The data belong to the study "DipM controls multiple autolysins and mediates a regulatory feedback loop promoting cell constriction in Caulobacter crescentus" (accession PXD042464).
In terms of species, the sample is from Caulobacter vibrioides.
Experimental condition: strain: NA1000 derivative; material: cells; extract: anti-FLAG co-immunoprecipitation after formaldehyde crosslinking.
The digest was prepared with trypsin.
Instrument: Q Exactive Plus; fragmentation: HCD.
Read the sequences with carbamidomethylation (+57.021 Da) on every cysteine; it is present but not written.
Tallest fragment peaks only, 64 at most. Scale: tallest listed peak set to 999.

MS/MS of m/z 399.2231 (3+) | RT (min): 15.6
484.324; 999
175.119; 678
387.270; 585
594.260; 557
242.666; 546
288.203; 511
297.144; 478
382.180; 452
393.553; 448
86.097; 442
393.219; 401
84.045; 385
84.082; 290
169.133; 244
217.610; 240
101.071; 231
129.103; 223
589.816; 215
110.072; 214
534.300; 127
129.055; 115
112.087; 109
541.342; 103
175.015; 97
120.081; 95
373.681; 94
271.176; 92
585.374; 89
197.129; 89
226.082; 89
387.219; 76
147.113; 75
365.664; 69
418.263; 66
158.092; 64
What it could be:
#1 QNRPDTPVLR, 99%
Calculated mass: 1194.6469 Da
Backbone bonds with an ion: 6 of 9
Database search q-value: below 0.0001
Protein: Lipoyl synthase (lipA, B8GW82)
Location: 24-33
Fragment ions: 84.045 [imm Q-NH3] | 86.097 [imm L/I] | 101.071 [a1] | 112.087 [imm R-NH3] | 158.092 [y1-NH3] | 169.133 [PV-CO internal] | 175.119 [y1] | 197.129 [PV internal] | 226.082 [b2-NH3] | 242.666 [y4++] | 271.176 [y2-NH3] | 288.203 [y2] | 297.144 [b5-H2O++] | 382.180 [b3-NH3] | 387.270 [y3] | 393.219 [p-H2O+++] | 393.553 [p-H2O+++ iso1] | 484.324 [y4] | 534.300 [y9++] | 585.374 [y5] | 594.260 [b5-NH3]